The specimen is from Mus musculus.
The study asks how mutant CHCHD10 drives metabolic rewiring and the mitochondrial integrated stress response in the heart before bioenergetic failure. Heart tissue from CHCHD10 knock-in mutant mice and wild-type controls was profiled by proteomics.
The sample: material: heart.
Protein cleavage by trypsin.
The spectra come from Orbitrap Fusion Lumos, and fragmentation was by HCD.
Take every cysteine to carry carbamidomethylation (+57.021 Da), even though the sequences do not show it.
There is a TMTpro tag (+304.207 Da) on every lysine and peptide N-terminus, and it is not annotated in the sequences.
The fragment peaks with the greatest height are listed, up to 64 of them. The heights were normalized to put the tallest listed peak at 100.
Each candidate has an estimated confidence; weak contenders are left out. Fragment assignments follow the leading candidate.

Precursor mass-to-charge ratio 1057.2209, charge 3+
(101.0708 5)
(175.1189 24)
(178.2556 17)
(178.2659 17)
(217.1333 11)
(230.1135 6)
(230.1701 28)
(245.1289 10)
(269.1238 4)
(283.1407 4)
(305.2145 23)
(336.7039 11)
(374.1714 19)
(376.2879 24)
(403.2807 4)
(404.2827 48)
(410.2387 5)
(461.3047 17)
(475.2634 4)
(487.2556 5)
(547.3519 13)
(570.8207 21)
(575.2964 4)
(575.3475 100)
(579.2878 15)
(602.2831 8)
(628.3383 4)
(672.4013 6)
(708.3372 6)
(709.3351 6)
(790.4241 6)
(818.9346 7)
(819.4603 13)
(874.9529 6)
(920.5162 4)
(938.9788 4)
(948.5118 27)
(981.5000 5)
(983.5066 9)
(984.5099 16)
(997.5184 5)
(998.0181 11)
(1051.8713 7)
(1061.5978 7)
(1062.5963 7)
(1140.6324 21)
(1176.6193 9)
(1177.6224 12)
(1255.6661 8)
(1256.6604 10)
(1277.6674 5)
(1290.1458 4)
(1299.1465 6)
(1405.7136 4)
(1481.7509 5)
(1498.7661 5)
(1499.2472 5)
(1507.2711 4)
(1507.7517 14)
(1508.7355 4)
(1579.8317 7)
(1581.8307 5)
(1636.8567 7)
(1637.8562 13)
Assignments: 175.1189: y1 +R; 579.2878: y4 +QFE; 708.3372: y5 +E; 1140.6324: y6 +K; 570.8207: y6++; 1255.6661: y7 +D; 628.3383: y7++; 1579.8317: y10 +PQV; 790.4241: y10++; 1636.8567: y11 +G; 818.9346: y11++; 997.5184: y14++ +TQQ; 404.2827: b1 +V; 461.3047: b2 +G; 575.3475: b3 +N; 672.4013: b4 +P; 819.4603: b5 +F; 948.5118: b6 +E; 1061.5978: b7 +L; 1176.6193: b8 +D; 1277.6674: b9 +T; 1405.7136: b10 +Q; 376.2879: a1; 547.3519: a3; 920.5162: a6; 217.1333: int. PF-CO; 230.1135: int. TQ; 245.1289: int. PF; 269.1238: int. GNP; 283.1407: int. QGP; 374.1714: int. PFE; 487.2556: int. PFEL; 602.2831: int. PFELD; 101.0708: immonium Q; 305.2145: intact tag; 998.0181: y14++ 13C; 1062.5963: b7 13C; 1177.6224: b8 13C; 1256.6604: y7 13C; 1637.8562: y11 13C
Peptide: VGNPFELDTQQGPQVDKEQFER (very strong, 99%)
Elemental formula: C127[13C]14H219N33[15N]4O45
Calculated mass: 3168.6337 Da
Precursor error: +2.3 ppm
Share of listed intensity explained: 74%
Cleavages seen: 17 of 21
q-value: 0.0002
Protein: Aldehyde dehydrogenase X, mitochondrial (Aldh1b1, Q9CZS1)
Residues: 350-371